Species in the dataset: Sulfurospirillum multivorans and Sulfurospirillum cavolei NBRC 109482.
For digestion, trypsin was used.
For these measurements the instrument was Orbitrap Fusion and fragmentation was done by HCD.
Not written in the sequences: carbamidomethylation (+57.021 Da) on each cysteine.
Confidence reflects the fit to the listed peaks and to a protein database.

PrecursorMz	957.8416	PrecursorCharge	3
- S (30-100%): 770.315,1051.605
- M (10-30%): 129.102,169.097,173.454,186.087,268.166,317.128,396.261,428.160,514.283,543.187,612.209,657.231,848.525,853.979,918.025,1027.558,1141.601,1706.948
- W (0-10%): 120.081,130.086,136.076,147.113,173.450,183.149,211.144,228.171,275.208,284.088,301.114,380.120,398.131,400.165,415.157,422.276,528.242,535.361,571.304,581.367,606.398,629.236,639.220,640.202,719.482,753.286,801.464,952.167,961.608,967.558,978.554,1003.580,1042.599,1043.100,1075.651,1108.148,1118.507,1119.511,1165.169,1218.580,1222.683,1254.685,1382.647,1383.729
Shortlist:
  (pyro)-QMGQDNLPAVKPILEINPEHEIFKK | 0.99
Mods: cyclisation to pyroglutamate on the N-terminus | Calculated mass: 2870.5001 Da | Matched intensity: 83% | Backbone bonds with an ion: 16 of 24 | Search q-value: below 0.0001 | Source protein: Chaperone protein HtpG (htpG, A0AA86AMI3) | Residues: 552-576 | Residues whose order the peaks leave open: Q1-Q4, P8-A9, P12-L14, P18-E19, H20-E21
Annotated peaks:
y1 147.113
y2 275.208
y3 422.276
y4 535.361
y6 801.464
y8 1027.558
y8++ 514.283
y9 1141.601
y9++ 571.304
y10 1254.685
y11 1383.729
y14 1706.948
y14++ 853.979
y15++ 918.025
y16++ 967.558
y18++ 1051.605
y19++ 1108.148
y20++ 1165.169
y21++ 1222.683
b4 428.160
b5 543.187
b6 657.231
b7 770.315
y1-H2O 129.102
y1-NH3 130.086
y18-H2O++ 1042.599
y18-NH3++ 1043.100
b6-H2O 639.220
b6-NH3 640.202
b7-NH3 753.286
a4 400.165
a6 629.236
prec-NH3+++ 952.167
internal-PA 169.097
internal-LP-CO 183.149
internal-GQ 186.087
internal-LP 211.144
internal-VK 228.171
internal-PAV 268.166
internal-GQD 301.114
internal-MGQ 317.128
internal-PAVK 396.261
internal-GQDN 415.157
internal-PAVKPI 606.398
immonium F 120.081